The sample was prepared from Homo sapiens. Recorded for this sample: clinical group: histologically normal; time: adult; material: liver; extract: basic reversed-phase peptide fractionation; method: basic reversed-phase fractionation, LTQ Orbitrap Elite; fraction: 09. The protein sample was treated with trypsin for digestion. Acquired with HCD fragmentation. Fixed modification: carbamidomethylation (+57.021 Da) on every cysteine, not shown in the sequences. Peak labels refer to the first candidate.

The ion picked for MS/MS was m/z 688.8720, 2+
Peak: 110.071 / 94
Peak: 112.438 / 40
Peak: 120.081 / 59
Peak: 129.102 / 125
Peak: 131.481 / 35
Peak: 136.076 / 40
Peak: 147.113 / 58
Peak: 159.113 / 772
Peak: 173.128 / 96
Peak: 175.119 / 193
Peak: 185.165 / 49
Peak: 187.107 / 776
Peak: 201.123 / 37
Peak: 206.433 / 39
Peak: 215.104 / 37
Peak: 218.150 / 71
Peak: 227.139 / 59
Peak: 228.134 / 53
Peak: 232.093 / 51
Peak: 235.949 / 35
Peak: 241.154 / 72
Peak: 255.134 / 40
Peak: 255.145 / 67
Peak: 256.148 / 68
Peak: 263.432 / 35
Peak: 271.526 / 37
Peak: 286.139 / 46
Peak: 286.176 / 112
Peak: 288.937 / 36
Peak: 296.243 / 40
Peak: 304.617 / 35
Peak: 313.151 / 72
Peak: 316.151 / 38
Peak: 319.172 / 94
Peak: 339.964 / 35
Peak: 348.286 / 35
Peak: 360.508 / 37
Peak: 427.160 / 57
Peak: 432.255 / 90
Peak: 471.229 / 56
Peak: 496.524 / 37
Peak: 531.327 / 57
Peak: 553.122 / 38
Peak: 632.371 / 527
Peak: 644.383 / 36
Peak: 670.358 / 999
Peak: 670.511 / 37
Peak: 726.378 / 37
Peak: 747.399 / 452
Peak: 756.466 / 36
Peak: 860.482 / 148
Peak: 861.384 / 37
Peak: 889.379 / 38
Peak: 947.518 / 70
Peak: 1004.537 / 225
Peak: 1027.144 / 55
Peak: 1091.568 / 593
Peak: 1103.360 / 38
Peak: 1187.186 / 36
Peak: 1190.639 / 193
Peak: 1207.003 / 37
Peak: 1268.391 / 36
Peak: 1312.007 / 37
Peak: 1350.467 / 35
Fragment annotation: 175.12 -> y1 +R, 319.17 -> y3 +GS, 432.26 -> y4 +L, 531.33 -> y5 +V, 632.37 -> y6 +T, 747.40 -> y7 +N(+0.98), 860.48 -> y8 +I, 947.52 -> y9 +S, 1004.54 -> y10 +G, 1091.57 -> y11 +S, 1190.64 -> y12 +V, 187.11 -> b2 +SV, 286.18 -> b3 +V, 159.11 -> a2, 173.13 -> internal-SI-CO, 201.12 -> internal-SI, 232.09 -> internal-SGS, 316.15 -> internal-SIN(+0.98)
Leading candidate: SVVSGSIN(+0.98)TVLGSR
Reliability: 99%
Molecular formula: C57H101N17O22
Monoisotopic mass: 1375.7307 Da
Error: -0.9 ppm
Protein match: Perilipin-2 (PLIN2, Q99541)
Location: 154-167
Protein's organism: Homo sapiens
Measured neutral mass: 1375.729 Da
Residues whose order the peaks leave open: S1-V2, G12-S13